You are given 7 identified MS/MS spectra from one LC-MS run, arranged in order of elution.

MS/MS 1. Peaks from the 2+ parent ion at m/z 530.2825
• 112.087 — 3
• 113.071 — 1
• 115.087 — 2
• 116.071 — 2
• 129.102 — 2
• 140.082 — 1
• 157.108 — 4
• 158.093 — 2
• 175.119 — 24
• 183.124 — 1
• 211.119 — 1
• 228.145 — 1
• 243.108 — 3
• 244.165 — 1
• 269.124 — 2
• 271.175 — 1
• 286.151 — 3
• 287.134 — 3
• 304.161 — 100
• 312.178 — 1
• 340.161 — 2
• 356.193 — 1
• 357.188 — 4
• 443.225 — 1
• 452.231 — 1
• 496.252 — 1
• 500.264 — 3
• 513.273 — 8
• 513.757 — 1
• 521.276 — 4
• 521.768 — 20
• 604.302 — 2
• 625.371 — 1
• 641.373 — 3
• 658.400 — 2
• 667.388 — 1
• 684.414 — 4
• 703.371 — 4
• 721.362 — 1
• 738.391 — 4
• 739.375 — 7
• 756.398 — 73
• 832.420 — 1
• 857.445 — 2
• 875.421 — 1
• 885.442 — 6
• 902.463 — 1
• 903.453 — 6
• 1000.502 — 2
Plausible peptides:
#1 RAEVGKDER (99%)
Fragment matches: 112.087: imm. R-NH3 | 157.108: y1-H2O+ | 158.093: y1-NH3+ | 175.119: y1+ | 211.119: b2-NH3+ | 228.145: b2+ | 286.151: y2-H2O+ | 287.134: y2-NH3+ | 304.161: y2+ | 340.161: b3-NH3+ | 357.188: b3+ | 443.225: b8++ | 452.231: y8++ | 496.252: b5-NH3+ | 513.273: b5+ | 521.276: precursor-H2O++ | 521.768: precursor-NH3++ | 604.302: y5+ | 641.373: b6+ | 703.371: y6+ | 738.391: b7-H2O+ | 739.375: b7-NH3+ | 756.398: b7+ | 832.420: y7+ | 857.445: a8+ | 885.442: b8+ | 903.453: y8+

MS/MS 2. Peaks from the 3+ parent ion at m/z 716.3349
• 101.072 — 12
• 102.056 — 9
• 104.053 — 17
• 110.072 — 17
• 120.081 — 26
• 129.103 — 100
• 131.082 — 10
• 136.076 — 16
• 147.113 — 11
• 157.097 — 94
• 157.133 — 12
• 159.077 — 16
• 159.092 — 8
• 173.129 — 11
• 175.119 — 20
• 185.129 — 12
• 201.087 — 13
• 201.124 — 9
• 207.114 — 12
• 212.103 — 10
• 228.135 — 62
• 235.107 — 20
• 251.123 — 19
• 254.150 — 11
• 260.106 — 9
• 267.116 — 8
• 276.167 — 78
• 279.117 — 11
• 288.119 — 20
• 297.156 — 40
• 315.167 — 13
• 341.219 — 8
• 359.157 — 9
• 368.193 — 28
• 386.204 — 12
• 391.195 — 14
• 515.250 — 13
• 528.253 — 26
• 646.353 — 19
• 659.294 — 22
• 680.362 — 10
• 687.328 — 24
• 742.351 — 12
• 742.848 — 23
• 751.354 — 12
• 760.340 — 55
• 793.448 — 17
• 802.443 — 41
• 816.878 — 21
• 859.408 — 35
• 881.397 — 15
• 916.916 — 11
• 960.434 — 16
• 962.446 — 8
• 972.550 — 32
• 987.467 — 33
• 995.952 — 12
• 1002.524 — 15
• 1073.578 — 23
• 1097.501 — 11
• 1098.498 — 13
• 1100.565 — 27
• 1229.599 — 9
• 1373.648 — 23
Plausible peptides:
#1 [Carbamyl]-LASAEMQGSELQVTMHDTR (99%)
Fragment matches: 101.072: imm. Q | 102.056: imm. E | 104.053: imm. M | 110.072: imm. H | 129.103: a1+ | 131.082: int AS-CO | 157.097: b1+ | 159.077: int AS | 173.129: int VT-CO | 175.119: y1+ | 201.087: int AE | 201.124: int VT | 228.135: b2+ | 260.106: int MQ | 276.167: y2+ | 288.119: int SAE | 297.156: b3-H2O+ | 315.167: b3+ | 341.219: int LQV | 359.157: int ASAE | 368.193: b4-H2O+ | 386.204: b4+ | 391.195: y3+ | 515.250: b5+ | 528.253: y4+ | 659.294: y5+ | 687.328: y12++ | 742.351: y13-H2O++ | 742.848: y13-NH3++ | 751.354: y13++ | 760.340: y6+ | 816.878: y14++ | 859.408: y7+ | 881.397: y15++ | 916.916: y16++ | 960.434: y17++ | 987.467: y8+ | 995.952: y18++ | 1229.599: y10+ | 1373.648: y12+

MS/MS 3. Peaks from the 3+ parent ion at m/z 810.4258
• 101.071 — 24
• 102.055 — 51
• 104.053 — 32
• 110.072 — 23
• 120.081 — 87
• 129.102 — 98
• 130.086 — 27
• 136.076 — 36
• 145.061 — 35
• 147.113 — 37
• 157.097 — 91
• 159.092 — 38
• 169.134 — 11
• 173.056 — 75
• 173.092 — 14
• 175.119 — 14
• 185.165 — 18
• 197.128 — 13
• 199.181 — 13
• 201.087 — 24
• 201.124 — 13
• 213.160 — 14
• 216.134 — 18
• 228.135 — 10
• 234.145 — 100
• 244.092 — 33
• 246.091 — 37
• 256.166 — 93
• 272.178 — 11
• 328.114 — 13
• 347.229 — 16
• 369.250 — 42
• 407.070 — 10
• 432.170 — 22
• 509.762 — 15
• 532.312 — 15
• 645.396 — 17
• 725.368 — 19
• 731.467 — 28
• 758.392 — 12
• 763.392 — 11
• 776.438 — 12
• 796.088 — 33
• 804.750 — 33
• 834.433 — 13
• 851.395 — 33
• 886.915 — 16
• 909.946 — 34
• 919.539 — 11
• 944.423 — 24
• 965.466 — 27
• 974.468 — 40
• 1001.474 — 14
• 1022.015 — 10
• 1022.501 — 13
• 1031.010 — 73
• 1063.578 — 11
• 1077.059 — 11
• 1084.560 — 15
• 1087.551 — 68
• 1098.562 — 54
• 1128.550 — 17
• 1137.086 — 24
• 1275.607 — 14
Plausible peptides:
#1 [Carbamyl]-LVILEGELERSEERAEVAESK (90%)
Fragment matches: 102.055: imm. E | 129.102: a1+ | 130.086: y1-NH3+ | 147.113: y1+ | 157.097: b1+ | 173.092: y3-H2O++ | 185.165: int VI-CO | 201.087: int AE | 213.160: int VI | 216.134: y2-H2O+ | 234.145: y2+ | 256.166: b2+ | 369.250: b3+ | 509.762: y9++ | 725.368: y19+++ | 758.392: y20+++ | 804.750: precursor-NH3+++ | 909.946: y16++ | 965.466: y17-H2O++ | 974.468: y17++ | 1022.501: y18-NH3++ | 1031.010: y18++ | 1087.551: y19++ | 1098.562: b19++ | 1137.086: y20++
Probable second peptide in the scan: MNWIDAPDDVFYMATEETRK, 3+, precursor 811.37. Ions: 246.091: b2+ | 432.170: b3+ | 763.392: y6+ | 834.433: y7+ | 1275.607: y10+

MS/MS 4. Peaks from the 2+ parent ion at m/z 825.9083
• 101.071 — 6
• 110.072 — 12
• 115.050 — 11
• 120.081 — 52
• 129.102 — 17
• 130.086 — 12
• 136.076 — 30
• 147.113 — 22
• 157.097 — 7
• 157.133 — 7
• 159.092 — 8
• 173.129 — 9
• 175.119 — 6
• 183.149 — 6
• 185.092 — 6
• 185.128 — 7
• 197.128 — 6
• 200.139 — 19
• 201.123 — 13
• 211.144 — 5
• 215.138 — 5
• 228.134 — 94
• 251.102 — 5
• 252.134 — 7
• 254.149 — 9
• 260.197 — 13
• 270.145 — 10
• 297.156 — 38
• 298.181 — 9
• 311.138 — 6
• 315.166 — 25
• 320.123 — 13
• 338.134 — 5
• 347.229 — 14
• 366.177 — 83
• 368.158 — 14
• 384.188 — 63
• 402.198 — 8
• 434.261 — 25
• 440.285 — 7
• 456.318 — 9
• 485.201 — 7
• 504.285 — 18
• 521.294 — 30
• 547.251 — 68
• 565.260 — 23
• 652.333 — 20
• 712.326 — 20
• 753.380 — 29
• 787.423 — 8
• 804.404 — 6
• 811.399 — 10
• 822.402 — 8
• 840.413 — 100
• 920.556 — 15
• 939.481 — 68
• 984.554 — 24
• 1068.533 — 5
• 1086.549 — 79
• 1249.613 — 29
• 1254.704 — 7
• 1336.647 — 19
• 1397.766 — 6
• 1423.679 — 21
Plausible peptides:
#1 [Carbamyl]-AISSYFVSTMSSSIK (99%)
Fragment matches: 115.050: b1+ | 120.081: imm. F | 129.102: y1-H2O+ | 130.086: y1-NH3+ | 136.076: imm. Y | 147.113: y1+ | 173.129: int IS-CO | 200.139: a2+ | 201.123: int IS | 228.134: b2+ | 251.102: int SY | 260.197: y2+ | 297.156: b3-H2O+ | 311.138: int YF | 315.166: b3+ | 320.123: int SSY-H2O | 338.134: int SSY | 347.229: y3+ | 384.188: b4-H2O+ | 402.198: b4+ | 434.261: y4+ | 485.201: int SSYF | 521.294: y5+ | 547.251: b5-H2O+ | 565.260: b5+ | 652.333: y6+ | 712.326: b6+ | 753.380: y7+ | 811.399: b7+ | 822.402: y8-H2O+ | 840.413: y8+ | 939.481: y9+ | 1068.533: y10-H2O+ | 1086.549: y10+ | 1249.613: y11+ | 1336.647: y12+ | 1423.679: y13+

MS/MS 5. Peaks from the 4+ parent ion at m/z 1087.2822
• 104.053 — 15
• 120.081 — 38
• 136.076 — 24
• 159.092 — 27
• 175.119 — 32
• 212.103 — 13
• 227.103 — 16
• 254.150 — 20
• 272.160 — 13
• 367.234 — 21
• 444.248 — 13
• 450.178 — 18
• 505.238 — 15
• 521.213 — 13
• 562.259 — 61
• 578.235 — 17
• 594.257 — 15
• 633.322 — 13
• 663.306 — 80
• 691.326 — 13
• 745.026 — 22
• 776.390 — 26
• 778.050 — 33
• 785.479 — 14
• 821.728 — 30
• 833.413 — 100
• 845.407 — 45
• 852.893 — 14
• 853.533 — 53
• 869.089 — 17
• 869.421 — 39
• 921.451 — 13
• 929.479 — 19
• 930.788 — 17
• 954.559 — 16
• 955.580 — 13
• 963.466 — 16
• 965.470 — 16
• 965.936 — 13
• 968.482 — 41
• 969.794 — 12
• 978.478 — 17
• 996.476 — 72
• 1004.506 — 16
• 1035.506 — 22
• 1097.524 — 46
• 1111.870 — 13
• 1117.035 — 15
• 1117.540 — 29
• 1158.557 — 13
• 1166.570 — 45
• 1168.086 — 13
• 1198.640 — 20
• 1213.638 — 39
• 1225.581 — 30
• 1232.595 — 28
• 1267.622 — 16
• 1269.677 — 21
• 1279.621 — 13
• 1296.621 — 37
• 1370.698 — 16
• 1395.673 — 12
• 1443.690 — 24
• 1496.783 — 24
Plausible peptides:
#1 [Carbamyl]-RC[Carbamidomethyl]PHPLTFDVNNPLHLDYVMAAANLFAQTYGLTGSQDR (99%)
Fragment matches: 104.053: imm. M | 120.081: imm. F | 136.076: imm. Y | 175.119: y1+ | 212.103: int NP | 254.150: int GLT-H2O | 272.160: int GLT | 505.238: y4+ | 562.259: y5+ | 594.257: b4+ | 663.306: y6+ | 745.026: b18+++ | 776.390: y7+ | 778.050: b19+++ | 821.728: b20+++ | 833.413: y8+ | 845.407: b21+++ | 869.089: b22+++ | 869.421: b22+++ isotope | 921.451: b15++ | 930.788: b24+++ | 968.482: b25+++ | 996.476: y9+ | 1035.506: b17++ | 1097.524: y10+ | 1117.035: b18++ | 1117.540: b29+++ | 1166.570: b19++ | 1225.581: y11+ | 1296.621: y12+ | 1395.673: b24++ | 1443.690: y13+

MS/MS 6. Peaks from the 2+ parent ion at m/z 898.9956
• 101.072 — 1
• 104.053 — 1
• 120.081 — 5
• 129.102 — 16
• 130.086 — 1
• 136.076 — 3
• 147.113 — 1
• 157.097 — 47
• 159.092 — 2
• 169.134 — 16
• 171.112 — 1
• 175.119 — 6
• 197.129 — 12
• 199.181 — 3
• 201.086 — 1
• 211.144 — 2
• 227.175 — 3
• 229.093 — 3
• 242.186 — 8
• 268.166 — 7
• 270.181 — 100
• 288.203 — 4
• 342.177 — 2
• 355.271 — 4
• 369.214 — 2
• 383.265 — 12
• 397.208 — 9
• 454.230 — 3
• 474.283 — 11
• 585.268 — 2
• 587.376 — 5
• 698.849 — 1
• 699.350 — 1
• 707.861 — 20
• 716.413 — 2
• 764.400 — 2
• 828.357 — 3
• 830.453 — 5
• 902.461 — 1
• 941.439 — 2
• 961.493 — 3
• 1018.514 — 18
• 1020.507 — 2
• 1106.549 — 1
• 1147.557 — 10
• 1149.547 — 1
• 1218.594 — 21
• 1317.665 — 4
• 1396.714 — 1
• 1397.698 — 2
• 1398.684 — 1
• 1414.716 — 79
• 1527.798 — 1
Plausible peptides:
#1 [Carbamyl]-LLIPVAEGMNEIWLR (99%)
Fragment matches: 104.053: imm. M | 129.102: a1+ | 157.097: b1+ | 159.092: imm. W | 169.134: int PV-CO | 171.112: int VA | 175.119: y1+ | 197.129: int PV | 199.181: int LI-CO | 201.086: int AE | 211.144: int IP | 227.175: int LI | 242.186: a2+ | 268.166: int PVA | 270.181: b2+ | 288.203: y2+ | 355.271: a3+ | 383.265: b3+ | 397.208: int PVAE | 454.230: int PVAEG | 474.283: y3+ | 585.268: int PVAEGM | 699.350: y12-NH3++ | 707.861: y12++ | 716.413: y5+ | 764.400: y13++ | 830.453: y6+ | 961.493: y7+ | 1018.514: y8+ | 1147.557: y9+ | 1218.594: y10+ | 1317.665: y11+ | 1396.714: y12-H2O+ | 1397.698: y12-NH3+ | 1414.716: y12+ | 1527.798: y13+

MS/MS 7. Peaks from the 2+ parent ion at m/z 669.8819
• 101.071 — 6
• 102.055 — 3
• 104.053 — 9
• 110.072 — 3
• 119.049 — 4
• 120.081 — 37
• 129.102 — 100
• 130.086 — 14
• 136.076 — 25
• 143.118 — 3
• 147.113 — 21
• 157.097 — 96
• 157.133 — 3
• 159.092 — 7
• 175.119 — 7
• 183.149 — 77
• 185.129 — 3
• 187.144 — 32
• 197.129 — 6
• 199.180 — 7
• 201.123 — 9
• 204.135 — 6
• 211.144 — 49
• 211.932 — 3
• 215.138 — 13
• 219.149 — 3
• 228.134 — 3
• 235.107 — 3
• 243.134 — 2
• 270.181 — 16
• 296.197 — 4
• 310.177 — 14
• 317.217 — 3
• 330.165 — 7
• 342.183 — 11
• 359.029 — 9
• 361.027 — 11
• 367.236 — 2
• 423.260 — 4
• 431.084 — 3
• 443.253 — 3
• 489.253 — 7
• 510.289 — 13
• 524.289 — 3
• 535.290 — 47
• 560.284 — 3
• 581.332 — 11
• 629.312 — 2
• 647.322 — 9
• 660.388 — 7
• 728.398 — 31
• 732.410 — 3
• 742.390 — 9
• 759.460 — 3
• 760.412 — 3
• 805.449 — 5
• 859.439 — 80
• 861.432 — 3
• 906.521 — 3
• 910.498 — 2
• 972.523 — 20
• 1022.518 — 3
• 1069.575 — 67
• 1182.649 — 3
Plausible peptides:
#1 [Carbamyl]-ILPIMFASLYK (99%)
Fragment matches: 104.053: imm. M | 120.081: imm. F | 129.102: a1+ | 130.086: y1-NH3+ | 136.076: imm. Y | 147.113: y1+ | 157.097: b1+ | 183.149: int LP-CO | 201.123: int SL | 211.144: int LP | 270.181: b2+ | 310.177: y2+ | 342.183: int PIM | 367.236: b3+ | 423.260: y3+ | 489.253: int PIMF | 510.289: y4+ | 535.290: y9++ | 581.332: y5+ | 647.322: int PIMFAS | 728.398: y6+ | 859.439: y7+ | 972.523: y8+ | 1069.575: y9+ | 1182.649: y10+

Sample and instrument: The sample was prepared from Homo sapiens. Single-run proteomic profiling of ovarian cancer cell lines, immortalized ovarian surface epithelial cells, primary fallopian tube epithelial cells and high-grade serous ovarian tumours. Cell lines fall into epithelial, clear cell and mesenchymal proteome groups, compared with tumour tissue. Conditions of this sample: material: cell line; strain: KURAMOCHI. Protein cleavage by trypsin. The method of fragmentation was HCD.